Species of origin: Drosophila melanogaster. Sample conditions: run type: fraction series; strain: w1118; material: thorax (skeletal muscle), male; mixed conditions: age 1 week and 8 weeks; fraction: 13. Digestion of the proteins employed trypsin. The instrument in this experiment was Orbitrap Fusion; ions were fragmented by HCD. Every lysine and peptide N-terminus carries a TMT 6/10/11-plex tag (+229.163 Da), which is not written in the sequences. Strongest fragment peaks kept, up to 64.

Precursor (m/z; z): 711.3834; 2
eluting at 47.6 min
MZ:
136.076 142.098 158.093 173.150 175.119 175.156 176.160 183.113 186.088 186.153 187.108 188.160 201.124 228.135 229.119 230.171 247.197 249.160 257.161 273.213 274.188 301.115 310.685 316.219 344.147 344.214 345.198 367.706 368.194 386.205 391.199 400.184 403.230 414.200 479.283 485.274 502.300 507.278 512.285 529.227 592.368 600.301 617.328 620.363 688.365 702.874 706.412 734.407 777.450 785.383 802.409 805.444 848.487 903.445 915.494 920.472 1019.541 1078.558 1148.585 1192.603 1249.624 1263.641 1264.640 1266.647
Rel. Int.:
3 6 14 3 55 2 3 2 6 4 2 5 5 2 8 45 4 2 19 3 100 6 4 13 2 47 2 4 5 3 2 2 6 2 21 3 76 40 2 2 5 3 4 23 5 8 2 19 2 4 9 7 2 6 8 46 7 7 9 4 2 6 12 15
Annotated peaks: 136.076 immonium Y, 158.093 y1-17, 175.119 y1, 186.088 internal NA, 201.124 internal VE-28, 228.135 internal LN, 229.119 internal VE, 230.171 cleaved tag, 257.161 y2-17, 274.188 y2, 301.115 internal NAD, 316.219 a1, 344.147 internal DVE, 344.214 b1, 386.205 y3-17, 391.199 internal YLN, 400.184 internal NADV, 403.230 y3, 414.200 internal LNAD, 479.283 a2, 485.274 y4-17, 502.300 y4, 507.278 b2, 592.368 a3, 600.301 y5-17, 617.328 y5, 620.363 b3, 688.365 y6, 702.874 parent-17^2, 706.412 a4, 734.407 b4, 777.450 a5, 785.383 y7-17, 802.409 y7, 805.444 b5, 903.445 b6-17, 915.494 y8, 920.472 b6, 1019.541 b7, 1078.558 y9, 1148.585 b8
Best match: NYLNADVEVR
Est. probability: 99%
Cleavages seen: 9 of 9; Protein: Glycerol-3-phosphate dehydrogenase (Gpo1, Q7K569); Residues: 374-383; Taxon: Drosophila melanogaster; Order not fixed by the main ion series: none